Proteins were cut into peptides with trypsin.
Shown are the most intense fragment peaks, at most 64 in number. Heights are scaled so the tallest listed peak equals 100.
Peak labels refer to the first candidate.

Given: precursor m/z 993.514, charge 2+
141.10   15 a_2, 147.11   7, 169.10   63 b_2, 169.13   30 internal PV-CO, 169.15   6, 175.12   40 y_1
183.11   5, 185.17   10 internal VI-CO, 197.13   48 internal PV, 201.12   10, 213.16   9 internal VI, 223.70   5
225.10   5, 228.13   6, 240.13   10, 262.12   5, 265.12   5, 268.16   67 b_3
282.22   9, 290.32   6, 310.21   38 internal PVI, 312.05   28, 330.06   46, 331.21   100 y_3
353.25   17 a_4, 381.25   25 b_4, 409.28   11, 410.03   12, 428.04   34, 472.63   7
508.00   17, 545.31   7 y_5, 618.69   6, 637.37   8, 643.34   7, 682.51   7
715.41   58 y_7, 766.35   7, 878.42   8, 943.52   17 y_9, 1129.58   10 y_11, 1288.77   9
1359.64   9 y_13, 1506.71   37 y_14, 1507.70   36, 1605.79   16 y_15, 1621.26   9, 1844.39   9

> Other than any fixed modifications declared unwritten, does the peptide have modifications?
The answer is no.

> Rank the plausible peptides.
- APVIVFDDADIDAVVDGVR | 99%

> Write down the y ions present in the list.
y1, y3, y5, y7, y9, y11, y13, y14 and y15.